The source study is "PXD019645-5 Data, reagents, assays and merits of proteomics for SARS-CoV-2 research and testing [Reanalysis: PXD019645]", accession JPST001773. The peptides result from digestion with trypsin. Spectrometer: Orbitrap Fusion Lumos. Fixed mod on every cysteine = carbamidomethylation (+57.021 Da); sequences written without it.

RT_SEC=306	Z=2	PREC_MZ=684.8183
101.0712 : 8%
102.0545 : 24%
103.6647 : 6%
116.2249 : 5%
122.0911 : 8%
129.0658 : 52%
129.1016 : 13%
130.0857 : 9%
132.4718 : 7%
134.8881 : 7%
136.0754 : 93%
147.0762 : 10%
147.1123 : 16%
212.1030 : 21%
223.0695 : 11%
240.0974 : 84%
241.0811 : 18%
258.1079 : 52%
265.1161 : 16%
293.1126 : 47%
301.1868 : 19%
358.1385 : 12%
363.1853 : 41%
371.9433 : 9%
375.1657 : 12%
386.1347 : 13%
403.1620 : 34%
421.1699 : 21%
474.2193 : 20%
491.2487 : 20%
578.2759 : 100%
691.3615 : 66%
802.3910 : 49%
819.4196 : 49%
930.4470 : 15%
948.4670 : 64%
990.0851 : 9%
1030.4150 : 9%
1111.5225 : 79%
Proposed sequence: EQYEQLSQSEK
P(correct): 0.99
Runners-up: -
Modifications: none; Calculated monoisotopic mass: 1367.6205 Da; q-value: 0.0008; Order not fixed by the main ion series: E1-Q2, S9-E10
Peak identities: 101.0712 [imm Q] | 102.0545 [a1+] | 129.1016 [y1-H2O+] | 130.0857 [y1-NH3+] | 136.0754 [imm Y] | 147.1123 [y1+] | 240.0974 [b2-H2O+] | 241.0811 [b2-NH3+] | 258.1079 [b2+] | 265.1161 [internal-YE-CO] | 293.1126 [internal-YE] | 363.1853 [y3+] | 403.1620 [b3-H2O+] | 421.1699 [b3+] | 474.2193 [y4-NH3+] | 491.2487 [y4+] | 578.2759 [y5+] | 691.3615 [y6+] | 802.3910 [y7-NH3+] | 819.4196 [y7+] | 930.4470 [y8-H2O+] | 948.4670 [y8+] | 1111.5225 [y9+]